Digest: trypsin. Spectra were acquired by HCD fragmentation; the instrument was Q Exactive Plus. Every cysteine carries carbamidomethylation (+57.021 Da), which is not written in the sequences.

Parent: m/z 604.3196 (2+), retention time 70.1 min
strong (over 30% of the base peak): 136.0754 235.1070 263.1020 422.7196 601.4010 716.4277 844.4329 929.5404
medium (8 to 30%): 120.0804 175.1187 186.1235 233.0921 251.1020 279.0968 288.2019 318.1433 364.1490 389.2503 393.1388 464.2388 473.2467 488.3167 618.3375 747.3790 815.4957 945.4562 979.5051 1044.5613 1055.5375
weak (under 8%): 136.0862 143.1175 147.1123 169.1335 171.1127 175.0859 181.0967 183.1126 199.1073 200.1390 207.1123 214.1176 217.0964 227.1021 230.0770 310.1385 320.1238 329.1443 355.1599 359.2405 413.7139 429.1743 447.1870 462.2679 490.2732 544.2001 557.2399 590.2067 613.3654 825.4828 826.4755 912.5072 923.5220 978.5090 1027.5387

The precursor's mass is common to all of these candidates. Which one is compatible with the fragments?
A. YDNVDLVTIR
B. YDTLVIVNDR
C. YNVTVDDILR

Option A.

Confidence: confident
Peak labels: y1 175.12, y2 288.20, y3 389.25, y4 488.32, y5 601.40, y6 716.43, y7 815.50, y8 929.54, y9 1044.56, b2 279.10, b3 393.14, y8-NH3 912.51, y9-NH3 1027.54, b5-NH3 590.21, a2 251.10, int NV-CO 186.12, int NV 214.12, int DN 230.08, int DNV 329.14, immonium Y 136.08
Probable co-eluting peptide: DFTPEQMAIR (2+), giving b2 263.10, y3 359.24, b3 364.15, y5 618.34, y6 747.38, y7 844.43